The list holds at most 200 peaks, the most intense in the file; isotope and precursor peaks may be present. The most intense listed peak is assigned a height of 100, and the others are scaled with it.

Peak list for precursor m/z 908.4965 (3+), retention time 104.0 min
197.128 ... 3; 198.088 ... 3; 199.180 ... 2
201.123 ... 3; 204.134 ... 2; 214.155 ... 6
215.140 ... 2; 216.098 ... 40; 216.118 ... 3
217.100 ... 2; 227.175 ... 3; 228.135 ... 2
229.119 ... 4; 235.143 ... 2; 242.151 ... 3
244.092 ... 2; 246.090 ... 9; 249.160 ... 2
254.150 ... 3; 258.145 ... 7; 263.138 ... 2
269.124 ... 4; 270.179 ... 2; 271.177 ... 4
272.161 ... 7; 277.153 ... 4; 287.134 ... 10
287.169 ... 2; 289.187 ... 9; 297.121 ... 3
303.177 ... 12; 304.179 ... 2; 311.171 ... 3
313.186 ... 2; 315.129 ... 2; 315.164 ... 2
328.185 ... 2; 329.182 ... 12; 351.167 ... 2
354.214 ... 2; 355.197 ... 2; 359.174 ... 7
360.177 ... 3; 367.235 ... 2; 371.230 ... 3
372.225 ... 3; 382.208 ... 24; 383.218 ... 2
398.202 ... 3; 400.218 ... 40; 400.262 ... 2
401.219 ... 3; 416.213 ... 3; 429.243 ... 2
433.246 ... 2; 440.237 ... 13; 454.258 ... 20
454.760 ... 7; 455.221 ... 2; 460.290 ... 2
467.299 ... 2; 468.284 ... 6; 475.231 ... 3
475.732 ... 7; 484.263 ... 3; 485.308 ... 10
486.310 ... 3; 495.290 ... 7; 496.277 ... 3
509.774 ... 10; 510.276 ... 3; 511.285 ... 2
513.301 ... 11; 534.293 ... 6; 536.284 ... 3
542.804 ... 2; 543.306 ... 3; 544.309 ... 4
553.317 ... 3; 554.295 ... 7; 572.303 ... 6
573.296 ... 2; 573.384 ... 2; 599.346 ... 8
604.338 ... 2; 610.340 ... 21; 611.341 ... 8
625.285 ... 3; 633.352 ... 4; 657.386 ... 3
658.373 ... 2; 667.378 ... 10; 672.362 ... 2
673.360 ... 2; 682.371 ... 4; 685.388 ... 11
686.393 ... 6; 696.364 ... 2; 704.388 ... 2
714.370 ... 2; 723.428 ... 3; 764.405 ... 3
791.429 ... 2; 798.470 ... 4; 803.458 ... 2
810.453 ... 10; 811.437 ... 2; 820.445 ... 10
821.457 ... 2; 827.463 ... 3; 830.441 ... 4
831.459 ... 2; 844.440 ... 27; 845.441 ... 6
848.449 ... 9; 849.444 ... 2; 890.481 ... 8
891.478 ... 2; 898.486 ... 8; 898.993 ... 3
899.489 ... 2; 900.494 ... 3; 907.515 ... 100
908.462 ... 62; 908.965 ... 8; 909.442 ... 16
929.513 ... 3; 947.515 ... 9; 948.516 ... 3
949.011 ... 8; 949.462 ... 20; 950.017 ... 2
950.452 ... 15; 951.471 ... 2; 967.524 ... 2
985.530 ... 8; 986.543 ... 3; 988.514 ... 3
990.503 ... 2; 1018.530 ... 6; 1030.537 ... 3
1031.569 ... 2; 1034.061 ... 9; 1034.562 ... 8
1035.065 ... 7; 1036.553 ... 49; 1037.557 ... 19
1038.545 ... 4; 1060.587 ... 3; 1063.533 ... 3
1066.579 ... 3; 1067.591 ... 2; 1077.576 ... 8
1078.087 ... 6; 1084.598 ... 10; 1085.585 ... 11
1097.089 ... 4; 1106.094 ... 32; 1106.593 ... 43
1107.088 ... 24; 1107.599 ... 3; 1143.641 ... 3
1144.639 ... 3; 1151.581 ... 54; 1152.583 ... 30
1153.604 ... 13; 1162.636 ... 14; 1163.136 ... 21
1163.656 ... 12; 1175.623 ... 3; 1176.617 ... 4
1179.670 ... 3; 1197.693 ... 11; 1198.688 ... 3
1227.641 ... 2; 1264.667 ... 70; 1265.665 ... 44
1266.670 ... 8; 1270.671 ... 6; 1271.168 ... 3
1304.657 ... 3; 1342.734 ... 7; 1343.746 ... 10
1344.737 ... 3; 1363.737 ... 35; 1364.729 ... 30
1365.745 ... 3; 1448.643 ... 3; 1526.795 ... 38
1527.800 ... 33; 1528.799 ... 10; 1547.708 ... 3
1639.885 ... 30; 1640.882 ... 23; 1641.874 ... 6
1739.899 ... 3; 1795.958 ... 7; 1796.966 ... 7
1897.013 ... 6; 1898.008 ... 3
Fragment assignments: 303.177 = y2; 440.237 = y3; 553.317 = y4; 610.340 = y5; 723.428 = y6; 810.453 = y7; 454.258 = y8^2; 1036.553 = y9; 1151.581 = y10; 1264.667 = y11; 1363.737 = y12; 682.371 = y12^2; 1526.795 = y13; 1639.885 = y14; 820.445 = y14^2; 1795.958 = y16; 898.486 = y16^2; 1897.013 = y17; 949.011 = y17^2; 1034.061 = y19^2; 1077.576 = y20^2; 1106.094 = y21^2; 1162.636 = y22^2; 272.161 = b3; 400.218 = b4; 513.301 = b5; 714.370 = b8; 827.463 = b9; 985.530 = b11; 1084.598 = b12; 1197.693 = b13; 536.284 = y4-NH3; 890.481 = y8-NH3; 1018.530 = y9-H2O; 509.774 = y9-H2O^2; 673.360 = y12-H2O^2; 811.437 = y14-H2O^2; 1097.089 = y21-H2O^2; 254.150 = b3-H2O; 382.208 = b4-H2O; 495.290 = b5-H2O; 496.277 = b5-NH3; 696.364 = b8-H2O; 967.524 = b11-H2O; 1066.579 = b12-H2O; 1179.670 = b13-H2O; 1342.734 = b14-H2O; 372.225 = a4; 485.308 = a5; 197.128 = int(LT-H2O); 198.088 = int(SQ-H2O); 201.123 = int(SI); 214.155 = int(QI-CO); 215.140 = int(LT); 216.098 = int(SQ); 229.119 = int(LD); 235.143 = int(YV-CO); 242.151 = int(QI); 249.160 = int(LY-CO); 258.145 = int(IGS); 263.138 = int(YV); 269.124 = int(ASQ-H2O); 270.179 = int(GVL); 277.153 = int(LY); 287.134 = int(ASQ); 311.171 = int(SQI-H2O); 315.164 = int(IGSG); 328.185 = int(VLD); 329.182 = int(SQI); 355.197 = int(PSIG); 371.230 = int(LTGV); 433.246 = int(GVLY); 468.284 = int(PSIGL); 217.100 = int(SQ) isotope; 304.179 = y2 isotope; 401.219 = b4 isotope; 454.760 = y8^2 isotope; 486.310 = a5 isotope; 510.276 = y9-H2O^2 isotope; 611.341 = y5 isotope; 891.478 = y8-NH3 isotope; 898.993 = y16^2 isotope; 899.489 = y16^2 2nd isotope; 1034.562 = y19^2 isotope; 1035.065 = y19^2 2nd isotope; 1037.557 = y9 isotope; 1067.591 = b12-H2O isotope; 1078.087 = y20^2 isotope; 1106.593 = y21^2 isotope; 1107.088 = y21^2 2nd isotope; 1107.599 = y21^2 3rd isotope; 1152.583 = y10 isotope; 1163.136 = y22^2 isotope; 1198.688 = b13 isotope; 1265.665 = y11 isotope; 1266.670 = y11 2nd isotope; 1343.746 = b14-H2O isotope; 1364.729 = y12 isotope; 1365.745 = y12 2nd isotope; 1527.800 = y13 isotope; 1528.799 = y13 2nd isotope; 1640.882 = y14 isotope; 1641.874 = y14 2nd isotope; 1796.966 = y16 isotope; 1898.008 = y17 isotope
Candidate sequences:
  LASQIGSGLTGVLYVLDEPSIGLHQR, 99%
Modified residues: none; Elemental formula: C121H199N33O38; Theoretical neutral mass: 2722.4654 Da; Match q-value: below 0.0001; Organism: Paracoccus denitrificans

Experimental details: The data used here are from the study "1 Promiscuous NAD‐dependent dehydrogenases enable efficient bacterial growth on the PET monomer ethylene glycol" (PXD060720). The analysed material came from Paracoccus denitrificans SD1. Sample conditions: material: cells. For digestion, trypsin was used. Peptides were fragmented with HCD and the spectra were recorded on Orbitrap Exploris 480.